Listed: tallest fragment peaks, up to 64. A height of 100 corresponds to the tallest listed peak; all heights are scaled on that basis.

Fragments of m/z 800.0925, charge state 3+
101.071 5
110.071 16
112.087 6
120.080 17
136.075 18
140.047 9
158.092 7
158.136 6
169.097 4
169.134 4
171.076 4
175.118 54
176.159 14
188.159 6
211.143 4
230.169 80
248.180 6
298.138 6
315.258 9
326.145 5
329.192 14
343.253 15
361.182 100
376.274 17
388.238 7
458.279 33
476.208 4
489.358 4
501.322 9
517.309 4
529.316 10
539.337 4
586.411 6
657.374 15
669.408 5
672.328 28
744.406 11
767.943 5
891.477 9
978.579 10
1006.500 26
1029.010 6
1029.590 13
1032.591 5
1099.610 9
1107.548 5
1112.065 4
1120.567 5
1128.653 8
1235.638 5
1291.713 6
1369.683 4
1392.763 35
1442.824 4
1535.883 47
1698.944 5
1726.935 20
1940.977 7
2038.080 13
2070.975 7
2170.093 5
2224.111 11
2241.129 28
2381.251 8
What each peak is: Q immonium = 101.071, R-NH3 immonium = 112.087, F immonium = 120.080, Y immonium = 136.075, y1-NH3 = 158.092, y1 = 175.118, intact tag = 230.169, a1 = 315.258, b1 = 343.253, y3 = 361.182, b2 = 458.279, y4 = 476.208, a3 = 501.322, b3 = 529.316, b4 = 657.374, int(K[TMT6plex]PVD) = 669.408, y6 = 672.328, b5 = 744.406, b6 = 891.477, b7 = 1006.500, y7 = 1029.590, b8 = 1107.548, y8 = 1128.653, y9 = 1291.713, b10 = 1369.683, y10 = 1392.763, a11 = 1698.944, b11 = 1726.935, y15 = 1940.977, b14 = 2038.080
Candidates, best first:
1. [TMT6plex]-LDAQSFDTYVK[TMT6plex]PVDGER [99%]
Elemental formula: C101[13C]8H170N24[15N]2O34
Theoretical neutral mass: 2397.2582 Da
Intensity explained: 66%
Bond coverage: 14 of 16
From protein: ILEI/PANDER domain-containing protein (NEMVEDRAFT_v1g198494, A7RKN2)
Protein positions: 159-175
Species: Nematostella vectensis
Precursor neutral mass: 2397.256 Da
Order taken from the database: P12-V13, G15-E16

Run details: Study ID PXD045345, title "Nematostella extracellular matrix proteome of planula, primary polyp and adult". Sample: Nematostella vectensis. The digesting enzyme was trypsin. Acquisition was done on Q Exactive.